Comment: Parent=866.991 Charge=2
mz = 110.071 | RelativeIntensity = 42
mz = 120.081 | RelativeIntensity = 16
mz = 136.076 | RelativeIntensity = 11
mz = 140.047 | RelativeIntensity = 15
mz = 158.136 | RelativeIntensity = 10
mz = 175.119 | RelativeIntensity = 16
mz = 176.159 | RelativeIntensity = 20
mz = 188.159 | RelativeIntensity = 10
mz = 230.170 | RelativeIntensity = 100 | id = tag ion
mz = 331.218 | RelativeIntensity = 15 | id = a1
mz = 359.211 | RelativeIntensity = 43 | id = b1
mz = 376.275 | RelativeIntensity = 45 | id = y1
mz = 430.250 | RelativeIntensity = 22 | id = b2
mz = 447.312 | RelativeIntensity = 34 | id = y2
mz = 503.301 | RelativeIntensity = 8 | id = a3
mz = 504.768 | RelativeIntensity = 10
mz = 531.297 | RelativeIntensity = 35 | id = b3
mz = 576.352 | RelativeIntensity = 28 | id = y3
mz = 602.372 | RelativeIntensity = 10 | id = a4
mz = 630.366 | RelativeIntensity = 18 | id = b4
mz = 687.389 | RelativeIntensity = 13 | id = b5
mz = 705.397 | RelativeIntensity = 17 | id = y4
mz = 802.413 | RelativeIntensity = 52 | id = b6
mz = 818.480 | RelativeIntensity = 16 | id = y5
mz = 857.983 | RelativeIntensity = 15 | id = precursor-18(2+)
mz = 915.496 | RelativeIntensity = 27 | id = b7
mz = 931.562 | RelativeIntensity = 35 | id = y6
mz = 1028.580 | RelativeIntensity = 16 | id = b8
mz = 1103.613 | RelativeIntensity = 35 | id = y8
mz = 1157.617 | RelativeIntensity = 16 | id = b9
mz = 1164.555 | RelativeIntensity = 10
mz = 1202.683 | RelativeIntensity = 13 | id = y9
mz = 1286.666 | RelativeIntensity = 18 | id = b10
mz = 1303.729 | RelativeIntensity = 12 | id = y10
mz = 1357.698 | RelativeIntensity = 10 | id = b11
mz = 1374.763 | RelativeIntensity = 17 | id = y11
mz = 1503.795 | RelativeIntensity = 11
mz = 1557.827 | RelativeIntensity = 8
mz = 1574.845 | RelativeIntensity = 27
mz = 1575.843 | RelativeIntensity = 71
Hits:
- (tmt)-EATVGDLLEEAK(tmt) (confidence 0.99)
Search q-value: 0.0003 | Protein's organism: Nematostella vectensis | Neutral mass: 1731.967 Da

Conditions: The sample comes from Nematostella vectensis. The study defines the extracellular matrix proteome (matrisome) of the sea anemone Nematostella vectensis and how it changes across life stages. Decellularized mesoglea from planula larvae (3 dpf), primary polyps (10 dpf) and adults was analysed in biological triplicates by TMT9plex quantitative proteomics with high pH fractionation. Conditions of this sample: material: decellularized mesoglea (extracellular matrix). The digest was prepared with trypsin. Measurements were performed with Q Exactive as the instrument.